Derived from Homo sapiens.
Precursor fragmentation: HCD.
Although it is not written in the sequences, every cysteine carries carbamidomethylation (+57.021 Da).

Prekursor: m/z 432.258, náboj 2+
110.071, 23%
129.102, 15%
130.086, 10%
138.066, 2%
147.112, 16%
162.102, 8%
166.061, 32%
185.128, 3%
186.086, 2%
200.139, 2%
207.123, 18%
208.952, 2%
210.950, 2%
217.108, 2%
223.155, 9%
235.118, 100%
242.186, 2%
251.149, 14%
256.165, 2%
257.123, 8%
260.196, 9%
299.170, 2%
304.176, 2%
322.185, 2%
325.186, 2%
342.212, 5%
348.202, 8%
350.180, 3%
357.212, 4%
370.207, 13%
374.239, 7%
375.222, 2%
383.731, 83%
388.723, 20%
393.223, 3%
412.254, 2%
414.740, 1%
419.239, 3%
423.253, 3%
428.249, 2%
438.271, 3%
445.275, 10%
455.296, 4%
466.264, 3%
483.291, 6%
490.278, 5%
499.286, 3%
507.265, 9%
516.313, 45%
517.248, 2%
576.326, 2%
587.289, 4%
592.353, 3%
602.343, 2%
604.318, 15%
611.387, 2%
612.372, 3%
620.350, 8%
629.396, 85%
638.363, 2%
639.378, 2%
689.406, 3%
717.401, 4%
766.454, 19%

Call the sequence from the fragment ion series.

Precursor record: m/z 432.258 | charge 2+ | neutral mass 862.501 Da.

y ladder (C-terminus first), start = water + proton (19.018):
y1 147.112: +128.094 = K
y2 260.196: +113.084 = L/I
y3 374.239: +114.043 = N
y4 445.275: +71.036 = A
y5 516.313: +71.038 = A
y6 629.396: +113.083 = L/I
y7 766.454: +137.058 = H
Intact peptide (MH+) less the final y ion: 97.05 = P

Starting from a proton (1.007), the b series reads from the N-terminus:
b2 235.118: +234.111 = maybe A + Y, or F + S, or H + P; order not shown
b3 348.202: +113.084 = L/I
b4 419.239: +71.037 = A
b5 490.278: +71.039 = A
b6 604.318: +114.040 = N
b7 717.401: +113.083 = L/I
Spacing between the final b ion and MH+ minus water: 128.10 = K

Assigned peptide PHLAANLK, theoretical mass 862.502 Da. These steps cannot tell L from I.

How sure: 99%
Fragment ions: 235.118 is b2+ | 629.396 is y6+ | 383.731 is y7++ | 516.313 is y5+ | 110.071 is immonium H | 766.454 is y7+ | 207.123 is a2+ | 147.112 is y1+ | 129.102 is y1-H2O+ | 604.318 is b6+ | 251.149 is internal HL | 370.207 is internal LAAN | 445.275 is y4+ | 130.086 is y1-NH3+ | 223.155 is internal HL-CO | 260.196 is y2+ | 348.202 is b3+ | 257.123 is internal AAN | 374.239 is y3+ | 490.278 is b5+ | 717.401 is b7+ | 357.212 is y3-NH3+ | 587.289 is b6-NH3+ | 612.372 is y6-NH3+ | 419.239 is b4+ | 423.253 is precursor-H2O++ | 499.286 is y5-NH3+ | 393.223 is internal HLAA | 185.128 is internal LA | 689.406 is a7+ | 186.086 is internal AN | 428.249 is y4-NH3+ | 322.185 is internal HLA | 299.170 is internal ANL | 217.108 is b2-H2O+ | 256.165 is internal LAA | 576.326 is a6+ | 242.186 is y2-H2O+